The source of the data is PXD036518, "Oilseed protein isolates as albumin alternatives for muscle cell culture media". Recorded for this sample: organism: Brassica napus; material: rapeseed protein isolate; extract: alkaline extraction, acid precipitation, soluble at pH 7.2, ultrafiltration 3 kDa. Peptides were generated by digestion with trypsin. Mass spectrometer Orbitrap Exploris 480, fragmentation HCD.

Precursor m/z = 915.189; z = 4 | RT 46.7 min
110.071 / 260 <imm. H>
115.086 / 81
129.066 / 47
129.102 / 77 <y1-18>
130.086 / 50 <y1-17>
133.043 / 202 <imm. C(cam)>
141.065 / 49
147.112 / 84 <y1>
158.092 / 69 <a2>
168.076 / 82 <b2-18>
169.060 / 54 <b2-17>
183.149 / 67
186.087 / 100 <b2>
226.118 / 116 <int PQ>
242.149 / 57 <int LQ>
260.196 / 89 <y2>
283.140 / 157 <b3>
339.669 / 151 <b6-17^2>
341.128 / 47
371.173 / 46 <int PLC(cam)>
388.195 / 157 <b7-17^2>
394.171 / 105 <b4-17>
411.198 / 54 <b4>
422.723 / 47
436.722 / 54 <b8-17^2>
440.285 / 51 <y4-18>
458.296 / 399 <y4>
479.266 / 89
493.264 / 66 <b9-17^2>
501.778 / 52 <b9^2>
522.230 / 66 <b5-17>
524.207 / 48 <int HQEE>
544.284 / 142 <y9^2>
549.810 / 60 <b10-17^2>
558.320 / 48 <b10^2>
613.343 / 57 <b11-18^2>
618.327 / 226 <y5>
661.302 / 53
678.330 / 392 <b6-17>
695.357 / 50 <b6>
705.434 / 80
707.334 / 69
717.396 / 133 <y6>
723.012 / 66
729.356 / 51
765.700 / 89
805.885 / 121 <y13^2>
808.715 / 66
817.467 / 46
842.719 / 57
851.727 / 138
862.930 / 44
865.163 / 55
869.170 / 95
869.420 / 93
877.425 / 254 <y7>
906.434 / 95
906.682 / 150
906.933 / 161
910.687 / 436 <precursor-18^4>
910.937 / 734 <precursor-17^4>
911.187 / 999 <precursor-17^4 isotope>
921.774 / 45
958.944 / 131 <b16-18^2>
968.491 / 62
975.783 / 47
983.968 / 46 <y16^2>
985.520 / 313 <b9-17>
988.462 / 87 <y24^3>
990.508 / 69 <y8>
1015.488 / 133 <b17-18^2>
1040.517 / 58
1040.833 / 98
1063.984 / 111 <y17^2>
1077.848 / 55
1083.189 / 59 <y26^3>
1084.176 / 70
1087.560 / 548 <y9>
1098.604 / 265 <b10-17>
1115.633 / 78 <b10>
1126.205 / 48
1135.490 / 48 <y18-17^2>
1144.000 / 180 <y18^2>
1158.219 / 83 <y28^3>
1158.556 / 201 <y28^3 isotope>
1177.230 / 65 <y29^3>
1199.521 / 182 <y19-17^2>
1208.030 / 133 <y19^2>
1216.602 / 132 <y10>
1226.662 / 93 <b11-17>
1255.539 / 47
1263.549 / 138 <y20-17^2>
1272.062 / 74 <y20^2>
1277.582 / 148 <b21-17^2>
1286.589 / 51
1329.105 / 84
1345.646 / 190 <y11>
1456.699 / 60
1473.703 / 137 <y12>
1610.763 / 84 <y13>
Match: QGPQQRPPLLQQC(cam)C(cam)NELHQEEPLC(cam)VC(cam)PTLK - secure
Modifications: carbamidomethylation on C13, carbamidomethylation on C14, carbamidomethylation on C24 and carbamidomethylation on C26 | Molecular formula: C153H249N47O49S4 | Monoisotopic mass: 3656.7320 Da | Bond coverage: 23 of 29 | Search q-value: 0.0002 | Order not shown by the fragments: Q5-R6, P7-L9, N15-L17, P27-T28